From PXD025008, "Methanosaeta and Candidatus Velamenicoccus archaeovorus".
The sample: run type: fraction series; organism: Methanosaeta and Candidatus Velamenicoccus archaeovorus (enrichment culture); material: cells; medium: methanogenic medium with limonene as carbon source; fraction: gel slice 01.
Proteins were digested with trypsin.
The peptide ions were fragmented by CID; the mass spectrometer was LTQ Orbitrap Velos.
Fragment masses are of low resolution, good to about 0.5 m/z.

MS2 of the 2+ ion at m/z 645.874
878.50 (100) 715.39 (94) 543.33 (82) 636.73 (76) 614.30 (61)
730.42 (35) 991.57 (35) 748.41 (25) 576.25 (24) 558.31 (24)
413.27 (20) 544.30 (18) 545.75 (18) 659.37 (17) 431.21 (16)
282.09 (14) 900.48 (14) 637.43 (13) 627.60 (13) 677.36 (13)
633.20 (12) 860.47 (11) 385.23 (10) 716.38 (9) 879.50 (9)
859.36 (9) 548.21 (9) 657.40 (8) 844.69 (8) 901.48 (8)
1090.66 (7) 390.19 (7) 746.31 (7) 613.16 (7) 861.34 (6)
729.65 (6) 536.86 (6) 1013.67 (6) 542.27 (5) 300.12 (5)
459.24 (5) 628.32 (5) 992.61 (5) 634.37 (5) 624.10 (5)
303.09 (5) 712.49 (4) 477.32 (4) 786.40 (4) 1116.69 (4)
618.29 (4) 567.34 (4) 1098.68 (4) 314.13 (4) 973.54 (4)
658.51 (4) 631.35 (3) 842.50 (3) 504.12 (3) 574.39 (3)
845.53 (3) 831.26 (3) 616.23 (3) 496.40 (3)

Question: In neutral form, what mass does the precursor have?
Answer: M = (m/z − 1.00728) × 2 = 1289.733 Da.

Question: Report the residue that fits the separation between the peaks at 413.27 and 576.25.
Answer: A gap of 162.98 fits tyrosine (Y), residue mass 163.06.

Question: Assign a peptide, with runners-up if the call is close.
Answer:
  VTVLYTAPTAVR, probability 99%

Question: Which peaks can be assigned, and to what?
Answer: 282.09 is b3-H2O, 300.12 is b3, 385.23 is a4, 413.27 is b4, 496.40 is y9^2, 543.33 is y5, 544.30 is y5 M+1, 545.75 is y10^2, 558.31 is b5-H2O, 576.25 is b5, 614.30 is y6, 636.73 is precursor-H2O^2, 659.37 is b6-H2O, 677.36 is b6, 715.39 is y7, 716.38 is y7 M+1, 730.42 is b7-H2O, 748.41 is b7, 860.47 is y8-H2O, 878.50 is y8, 879.50 is y8 M+1, 973.54 is y9-H2O, 991.57 is y9, 992.61 is y9 M+1, 1090.66 is y10, 1098.68 is b11-H2O, 1116.69 is b11

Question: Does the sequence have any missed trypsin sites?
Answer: No site was missed.